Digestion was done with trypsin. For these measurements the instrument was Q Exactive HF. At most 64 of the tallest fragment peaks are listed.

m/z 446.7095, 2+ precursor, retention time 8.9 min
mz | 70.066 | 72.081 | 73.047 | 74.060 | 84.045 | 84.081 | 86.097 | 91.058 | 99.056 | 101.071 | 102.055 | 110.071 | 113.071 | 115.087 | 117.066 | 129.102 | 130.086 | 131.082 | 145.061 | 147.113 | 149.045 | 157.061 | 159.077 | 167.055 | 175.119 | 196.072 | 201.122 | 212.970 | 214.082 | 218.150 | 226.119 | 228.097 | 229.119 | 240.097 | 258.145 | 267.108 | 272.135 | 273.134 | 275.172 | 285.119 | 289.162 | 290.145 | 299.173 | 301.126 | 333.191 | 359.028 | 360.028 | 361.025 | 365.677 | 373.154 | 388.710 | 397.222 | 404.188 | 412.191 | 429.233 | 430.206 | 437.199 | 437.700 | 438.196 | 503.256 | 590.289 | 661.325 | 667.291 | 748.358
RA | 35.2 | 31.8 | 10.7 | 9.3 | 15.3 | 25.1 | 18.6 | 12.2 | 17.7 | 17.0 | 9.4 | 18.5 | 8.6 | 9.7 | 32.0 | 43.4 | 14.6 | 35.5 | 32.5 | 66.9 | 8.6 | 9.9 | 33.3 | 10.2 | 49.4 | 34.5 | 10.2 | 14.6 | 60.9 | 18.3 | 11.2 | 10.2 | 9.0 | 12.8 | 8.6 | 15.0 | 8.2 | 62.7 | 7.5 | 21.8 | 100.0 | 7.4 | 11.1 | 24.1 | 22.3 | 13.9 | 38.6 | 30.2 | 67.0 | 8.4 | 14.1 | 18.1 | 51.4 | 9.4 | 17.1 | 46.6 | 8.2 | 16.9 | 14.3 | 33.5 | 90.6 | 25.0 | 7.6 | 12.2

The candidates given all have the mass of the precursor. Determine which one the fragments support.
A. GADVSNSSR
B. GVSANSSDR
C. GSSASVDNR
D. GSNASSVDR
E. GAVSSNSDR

C, which is GSSASVDNR.

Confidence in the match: confident, 99%
Fragment ions:
- Imm-V, 72.081
- a2, 117.066
- internal SA-CO, 131.082
- b2, 145.061
- internal SA, 159.077
- y1, 175.119
- b3-H2O, 214.082
- internal ASV, 258.145
- y2-NH3, 272.135
- b4-H2O, 285.119
- y2, 289.162
- y7-H2O^2+, 365.677
- y3, 404.188
- p-H2O^2+, 437.700
- p-NH3^2+, 438.196
- y4, 503.256
- y5, 590.289
- y6, 661.325
- y7, 748.358